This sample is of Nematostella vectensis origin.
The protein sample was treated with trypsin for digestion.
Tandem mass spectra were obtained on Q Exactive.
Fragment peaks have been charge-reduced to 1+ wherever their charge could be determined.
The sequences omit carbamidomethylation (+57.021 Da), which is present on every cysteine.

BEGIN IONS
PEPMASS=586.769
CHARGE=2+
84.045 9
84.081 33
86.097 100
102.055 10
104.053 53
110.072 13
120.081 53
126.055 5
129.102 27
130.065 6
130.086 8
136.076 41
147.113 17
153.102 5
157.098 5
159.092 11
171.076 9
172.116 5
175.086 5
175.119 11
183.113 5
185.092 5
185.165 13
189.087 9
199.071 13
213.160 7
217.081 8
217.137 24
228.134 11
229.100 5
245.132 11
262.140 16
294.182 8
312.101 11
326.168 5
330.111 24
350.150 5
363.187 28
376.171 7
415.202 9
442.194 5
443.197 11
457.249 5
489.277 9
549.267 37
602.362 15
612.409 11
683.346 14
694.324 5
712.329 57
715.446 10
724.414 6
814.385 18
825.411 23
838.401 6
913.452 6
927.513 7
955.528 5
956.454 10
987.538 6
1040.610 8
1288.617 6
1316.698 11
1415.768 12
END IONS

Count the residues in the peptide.
9 residues.

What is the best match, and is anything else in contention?
ESMLYWTDK
Reliability: confident

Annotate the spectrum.
86.10 = imm. L/I, 712.33 = y5, 104.05 = imm. M, 136.08 = imm. Y, 549.27 = y4, 84.08 = imm. K-NH3, 363.19 = y3, 129.10 = y1-H2O, 330.11 = b3-H2O, 217.14 = internal ML-CO, 825.41 = y6, 147.11 = y1, 262.14 = y2, 199.07 = b2-H2O, 159.09 = imm. W, 443.20 = b4-H2O, 245.13 = internal ML, 956.45 = y7, 102.06 = a1, 84.05 = imm. E-H2O, 189.09 = a2, 217.08 = b2, 130.09 = y1-NH3, 350.15 = internal YW, 694.32 = y5-H2O

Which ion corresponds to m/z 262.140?
The peak at m/z 262.140 is the ion y2, which here means the last 2 residues (DK), charge 1+.

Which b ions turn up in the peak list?
b2.

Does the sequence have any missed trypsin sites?
The peptide contains none.